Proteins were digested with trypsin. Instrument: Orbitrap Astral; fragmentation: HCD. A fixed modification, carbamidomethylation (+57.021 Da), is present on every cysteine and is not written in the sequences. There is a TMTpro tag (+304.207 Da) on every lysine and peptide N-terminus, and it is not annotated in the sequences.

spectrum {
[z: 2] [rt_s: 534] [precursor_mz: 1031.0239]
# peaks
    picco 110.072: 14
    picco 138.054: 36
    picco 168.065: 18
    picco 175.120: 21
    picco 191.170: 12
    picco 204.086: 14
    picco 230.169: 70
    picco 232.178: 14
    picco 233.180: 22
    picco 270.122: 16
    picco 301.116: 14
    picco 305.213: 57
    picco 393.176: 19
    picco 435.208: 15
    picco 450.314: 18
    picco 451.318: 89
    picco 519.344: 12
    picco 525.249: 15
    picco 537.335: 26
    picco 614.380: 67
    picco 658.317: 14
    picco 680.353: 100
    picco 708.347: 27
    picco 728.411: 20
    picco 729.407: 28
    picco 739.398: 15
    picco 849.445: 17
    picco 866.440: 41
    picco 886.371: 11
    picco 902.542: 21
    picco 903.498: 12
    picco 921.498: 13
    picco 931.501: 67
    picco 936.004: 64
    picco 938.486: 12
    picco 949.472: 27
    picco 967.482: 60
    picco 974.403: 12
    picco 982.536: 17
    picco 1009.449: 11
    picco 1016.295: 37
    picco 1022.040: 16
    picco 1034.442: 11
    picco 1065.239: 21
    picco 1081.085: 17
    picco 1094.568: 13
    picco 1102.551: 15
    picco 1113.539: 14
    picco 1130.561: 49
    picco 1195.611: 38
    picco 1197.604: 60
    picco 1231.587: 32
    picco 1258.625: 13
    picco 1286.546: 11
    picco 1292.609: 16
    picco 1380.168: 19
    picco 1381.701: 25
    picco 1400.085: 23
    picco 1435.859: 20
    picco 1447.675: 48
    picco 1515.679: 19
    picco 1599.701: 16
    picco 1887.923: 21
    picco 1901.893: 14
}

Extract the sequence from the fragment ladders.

A precursor at m/z 1031.0239 with charge 2+ means a neutral mass of 2060.033 Da.

y-ion series, C-terminus onward, starting at 19.018 (water plus a proton):
y1 451.318: +432.300 = K(+304.21)
y2 614.380: +163.062 = Y
y3 729.407: +115.027 = D
y5 931.501: +202.094 = perhaps A + M, or T + T (order unknown)
y6 1094.568: +163.067 = Y
y7 1195.611: +101.043 = T
y8 1381.701: +186.090 = W
Last y ion to MH+: 679.34 = a gap of unknown composition

The b ions, taken from the N-terminus, build up from a proton (1.007):
b 680.353: +679.346 = a gap of unknown composition
b 866.440: +186.087 = W
b 967.482: +101.042 = T
b 1231.587: +264.105 = perhaps T + Y (order unknown)
b 1447.675: +216.088 = perhaps D + T, or E + S (order unknown)
Beyond the last b ion, up to the whole peptide (MH+, less water): 595.35 = perhaps K(+304.21) + Y (order unknown)

Given the precursor mass, the b ion at 1231.587 and the y ion at 931.501 break bonds that are 101.04 apart: T
Given the precursor mass, the b ion at 1231.587 and the y ion at 729.407 break bonds that are 101.05 apart: T

Reading, N- to C-terminus: [gap 679.346]WTYTTDYK (unresolved stretches are given as masses).

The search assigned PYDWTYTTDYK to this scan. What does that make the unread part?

(tmtpro)-PYD accounts for the 679.346 gap (calc. 679.350).
The whole peptide comes to 2060.039 Da, against 2060.033 measured.

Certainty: 0.99
Fragment assignments:
451.318 y1
614.380 y2
729.407 y3
931.501 y5
1094.568 y6
1195.611 y7
1381.701 y8
680.353 b3
866.440 b4
967.482 b5
1231.587 b7
1447.675 b9
949.472 b5-H2O
537.335 a2
305.213 tag ion